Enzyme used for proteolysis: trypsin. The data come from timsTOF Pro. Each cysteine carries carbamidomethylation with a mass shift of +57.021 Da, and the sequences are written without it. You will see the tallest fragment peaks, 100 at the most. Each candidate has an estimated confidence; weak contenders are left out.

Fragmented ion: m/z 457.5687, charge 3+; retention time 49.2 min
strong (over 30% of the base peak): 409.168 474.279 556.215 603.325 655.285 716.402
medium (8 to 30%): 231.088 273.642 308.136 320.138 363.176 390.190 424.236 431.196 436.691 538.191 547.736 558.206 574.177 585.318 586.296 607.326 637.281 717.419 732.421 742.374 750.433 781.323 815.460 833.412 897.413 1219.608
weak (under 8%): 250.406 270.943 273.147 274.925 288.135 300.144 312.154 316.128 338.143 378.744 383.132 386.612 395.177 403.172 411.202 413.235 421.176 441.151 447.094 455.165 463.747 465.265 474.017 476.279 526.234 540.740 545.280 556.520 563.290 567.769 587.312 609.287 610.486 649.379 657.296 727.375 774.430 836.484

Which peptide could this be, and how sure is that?
EHAAM[Oxidation]VIEWIR
Est. probability: 98%
Other contenders: none

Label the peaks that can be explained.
{"288.135": "int. EW-CO", "316.128": "int. EW", "320.138": "b3-H2O", "338.143": "b3", "474.279": "y3", "556.215": "b5", "585.318": "y4-H2O", "586.296": "y4-NH3", "603.325": "y4", "637.281": "b6-H2O", "655.285": "b6", "716.402": "y5", "815.460": "y6", "833.412": "b8-CH4SO", "897.413": "b8"}

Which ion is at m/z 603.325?
The m/z 603.325 peak is y4, meaning the last 4 residues (EWIR), charge 1+.

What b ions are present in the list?
b3, b5, b6 and b8.

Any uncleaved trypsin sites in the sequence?
The peptide contains none.

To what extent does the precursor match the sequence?
m/z calculated: 457.5677. Resulting error: +2.2 ppm.